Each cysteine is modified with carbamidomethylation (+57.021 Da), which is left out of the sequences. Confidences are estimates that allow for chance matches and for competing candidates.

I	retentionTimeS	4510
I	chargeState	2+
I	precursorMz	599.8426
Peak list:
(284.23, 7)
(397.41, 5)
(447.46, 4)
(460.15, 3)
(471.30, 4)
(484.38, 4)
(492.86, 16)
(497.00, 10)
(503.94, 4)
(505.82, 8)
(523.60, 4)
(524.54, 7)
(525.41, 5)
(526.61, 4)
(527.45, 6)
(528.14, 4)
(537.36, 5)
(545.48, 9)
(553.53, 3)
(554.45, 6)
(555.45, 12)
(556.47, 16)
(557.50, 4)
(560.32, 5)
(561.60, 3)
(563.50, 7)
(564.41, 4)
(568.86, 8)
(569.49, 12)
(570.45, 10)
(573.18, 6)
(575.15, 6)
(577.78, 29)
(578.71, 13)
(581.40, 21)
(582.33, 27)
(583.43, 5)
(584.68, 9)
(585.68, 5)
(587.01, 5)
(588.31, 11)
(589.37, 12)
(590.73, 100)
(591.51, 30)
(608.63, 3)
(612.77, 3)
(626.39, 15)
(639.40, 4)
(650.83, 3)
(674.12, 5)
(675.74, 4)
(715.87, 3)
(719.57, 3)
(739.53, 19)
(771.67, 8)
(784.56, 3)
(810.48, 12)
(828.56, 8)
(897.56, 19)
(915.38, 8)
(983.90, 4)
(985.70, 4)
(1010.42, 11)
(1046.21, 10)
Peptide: TSLSALTQLMK(+6.02)
Assignment confidence: 0.99
Mods: a heavy SILAC label on K11
Chemical formula: C45[13C]6H93N13O17S
Matched intensity: 36%
Bond coverage: 7 of 10
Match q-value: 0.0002
Source protein: Syntaxin-binding protein 3 (Stxbp3, Q60770)
Stretches of unproven order: T1-S2, T7-Q8, M10-K11
Ion assignments: 397.41 (y3), 626.39 (y5), 739.53 (y6), 810.48 (y7), 897.56 (y8), 1010.42 (y9), 505.82 (y9 2+), 460.15 (b5), 915.38 (b9), 497.00 (y9-H2O 2+), 555.45 (b6-H2O), 784.56 (b8-H2O), 590.73 (precursor-H2O 2+)

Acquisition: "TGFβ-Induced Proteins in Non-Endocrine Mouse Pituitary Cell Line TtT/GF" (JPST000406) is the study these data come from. Material from Mus musculus was analysed. Enzyme: trypsin. MS used: LTQ Orbitrap. The fragment scans are low resolution (about ±0.5 m/z).